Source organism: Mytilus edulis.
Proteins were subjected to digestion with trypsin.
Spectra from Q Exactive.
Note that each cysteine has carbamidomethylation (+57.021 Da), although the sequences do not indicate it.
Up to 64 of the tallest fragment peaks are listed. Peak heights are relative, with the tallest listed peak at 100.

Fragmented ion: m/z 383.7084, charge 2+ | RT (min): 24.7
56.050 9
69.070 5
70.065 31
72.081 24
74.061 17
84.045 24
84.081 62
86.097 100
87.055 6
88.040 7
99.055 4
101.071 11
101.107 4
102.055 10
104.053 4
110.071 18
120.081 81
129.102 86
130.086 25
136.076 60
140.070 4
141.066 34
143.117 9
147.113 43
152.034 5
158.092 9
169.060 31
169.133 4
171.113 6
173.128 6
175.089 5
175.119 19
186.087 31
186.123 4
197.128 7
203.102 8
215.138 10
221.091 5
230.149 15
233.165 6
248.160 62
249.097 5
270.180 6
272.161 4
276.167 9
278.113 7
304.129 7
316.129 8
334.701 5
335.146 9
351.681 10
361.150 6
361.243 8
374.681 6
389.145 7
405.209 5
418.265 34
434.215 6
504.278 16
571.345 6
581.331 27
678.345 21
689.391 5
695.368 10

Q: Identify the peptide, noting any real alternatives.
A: ANYGITK (very high, 99%)

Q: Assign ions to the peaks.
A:
mz,ion
86.097,imm. L/I
129.102,y1-H2O
84.081,imm. K-NH3
248.160,y2
136.076,imm. Y
147.113,y1
418.265,y4
169.060,b2-NH3
186.087,b2
581.331,y5
130.086,y1-NH3
678.345,y6-NH3
74.061,imm. T
230.149,y2-H2O
215.138,internal IT
695.368,y6
143.117,internal GI-CO
158.092,a2
361.243,y3
278.113,internal NY
197.128,internal IT-H2O
389.145,b4-NH3
171.113,internal GI
87.055,imm. N
221.091,internal YG
272.161,internal GIT
101.107,imm. K

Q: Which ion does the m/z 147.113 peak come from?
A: m/z 147.113 = y1; the last residue (K), charge 1+.

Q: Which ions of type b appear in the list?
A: b2.

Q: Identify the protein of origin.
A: HNRNPUL1 (MEDL_64913, A0A8S3V861), residues 657 to 663.